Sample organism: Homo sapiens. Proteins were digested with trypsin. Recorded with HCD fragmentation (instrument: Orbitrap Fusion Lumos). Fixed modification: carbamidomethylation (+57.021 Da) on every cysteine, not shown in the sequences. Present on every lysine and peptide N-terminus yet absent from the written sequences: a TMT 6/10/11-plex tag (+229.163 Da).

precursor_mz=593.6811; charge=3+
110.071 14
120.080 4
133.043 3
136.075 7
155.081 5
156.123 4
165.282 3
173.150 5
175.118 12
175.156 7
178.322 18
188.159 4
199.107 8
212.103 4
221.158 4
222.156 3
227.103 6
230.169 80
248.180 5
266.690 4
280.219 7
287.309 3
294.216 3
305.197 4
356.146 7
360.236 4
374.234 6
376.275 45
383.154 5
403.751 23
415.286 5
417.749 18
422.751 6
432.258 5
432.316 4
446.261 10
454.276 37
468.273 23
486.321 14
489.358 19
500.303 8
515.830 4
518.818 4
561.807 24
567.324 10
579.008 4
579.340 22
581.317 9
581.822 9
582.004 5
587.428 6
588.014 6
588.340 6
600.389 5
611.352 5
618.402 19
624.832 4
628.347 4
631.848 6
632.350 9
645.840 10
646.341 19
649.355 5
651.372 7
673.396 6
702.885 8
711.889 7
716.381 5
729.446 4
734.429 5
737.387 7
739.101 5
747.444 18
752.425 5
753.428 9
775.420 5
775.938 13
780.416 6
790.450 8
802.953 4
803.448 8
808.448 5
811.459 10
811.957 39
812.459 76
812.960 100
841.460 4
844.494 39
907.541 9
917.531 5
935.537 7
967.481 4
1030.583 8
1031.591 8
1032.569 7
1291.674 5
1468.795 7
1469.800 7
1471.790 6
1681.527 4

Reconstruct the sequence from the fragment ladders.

Precursor m/z = 593.6811, charge = 3+, neutral mass = 1778.021 Da.

Series: y; read from: C-terminus; start: water plus a proton (19.018):
y1 376.275: +357.257 = K(+229.16)
y2 489.358: +113.083 = L/I
y3 618.402: +129.044 = E
y4 747.444: +129.042 = E
y5 844.494: +97.050 = P
y7 1032.569: +188.075 = perhaps G + M, or S + T (order unknown)
Taking the last y ion from MH+ leaves 746.46 = perhaps C(+57.02) + K(+229.16), after taking off the terminal +229.16 (order unknown)

b ions: N-terminus first, starting mass one proton (1.007):
b1 587.428: +586.421 = K(+229.16) with the terminal +229.16
b? 935.537: +348.109 = residues not identified by this step

Between the cleavages of b 587.428 and y 1032.569, by the precursor mass: 160.04 = C(+57.02)

These steps get as far as KC[188.075]PEELK, leaving the gaps open. L stands for leucine or isoleucine, which have the same mass.

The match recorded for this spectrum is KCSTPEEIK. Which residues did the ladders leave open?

Gap 188.075 -> ST (188.080)
Whole peptide: calculated 1778.022 Da, measured 1778.021.

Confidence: 0.99
Matched peaks:
376.275,y1+
489.358,y2+
618.402,y3+
747.444,y4+
844.494,y5+
422.751,y5++
1032.569,y7+
587.428,b1+
294.216,b1++
374.234,b2++
417.749,b3++
935.537,b4+
468.273,b4++
581.317,b6++
645.840,b7++
600.389,y3-H2O+
729.446,b2-H2O+
917.531,b4-H2O+
907.541,a4+
356.146,int PEE
133.043,imm C(cam)
230.169,tag ion
581.822,b6++ 13C